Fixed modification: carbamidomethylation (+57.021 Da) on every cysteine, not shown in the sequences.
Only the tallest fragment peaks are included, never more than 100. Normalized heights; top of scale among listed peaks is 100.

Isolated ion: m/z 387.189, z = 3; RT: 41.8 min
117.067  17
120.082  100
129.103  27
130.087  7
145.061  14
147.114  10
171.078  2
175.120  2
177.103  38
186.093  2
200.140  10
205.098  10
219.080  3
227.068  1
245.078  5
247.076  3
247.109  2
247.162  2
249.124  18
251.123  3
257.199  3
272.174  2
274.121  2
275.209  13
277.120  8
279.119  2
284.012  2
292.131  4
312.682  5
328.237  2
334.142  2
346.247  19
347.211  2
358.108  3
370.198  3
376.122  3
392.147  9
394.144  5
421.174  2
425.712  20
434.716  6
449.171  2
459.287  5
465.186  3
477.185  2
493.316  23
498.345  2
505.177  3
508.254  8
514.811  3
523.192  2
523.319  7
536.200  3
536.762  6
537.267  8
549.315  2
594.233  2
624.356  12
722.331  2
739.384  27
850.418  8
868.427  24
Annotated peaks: imm(F) 120.082 | int(GF-CO) 177.103 | y6 739.384 | y1-H2O 129.103 | y7 868.427 | y4 493.316 | y7-H2O++ 425.712 | y3 346.247 | int(FE-CO) 249.124 | a2 117.067 | b2 145.061 | y2 275.209 | y5 624.356 | int(AK) 200.140 | y1 147.114 | int(GF) 205.098 | int(FED) 392.147 | int(FE) 277.120 | y9++ isotope 537.267 | y8++ 508.254 | y7-H2O 850.418 | y1-NH3 130.087 | y9++ 536.762 | y7++ 434.716 | int(DMF) 394.144 | int(ED) 245.078 | y5++ 312.682 | b3 292.131 | y2-H2O 257.199 | int(DM-CO) 219.080 | int(DM) 247.076 | int(EDM-H2O) 358.108 | b5 536.200 | int(DMFA) 465.186 | int(MF-CO) 251.123 | int(EDM) 376.122 | y6++ 370.198 | int(FAK) 347.211 | y4++ 247.162 | int(GFE) 334.142 | y3-H2O 328.237 | int(GFED) 449.171 | b4 421.174 | int(MF) 279.119 | int(FEDM) 523.192 | b3-H2O 274.121 | int(ED-H2O) 227.068
Assignment: SGFEDMFAKK
Assignment confidence: 99%
Alternative assignments: nothing close
Backbone bonds with an ion: 9 of 9
Protein match: E3 SUMO-protein ligase RanBP2 (RANBP2, P49792)
Residues the ladder does not order: none

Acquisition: The sample was sourced from Homo sapiens. Proteolysis: trypsin. Fragmentation was carried out by HCD.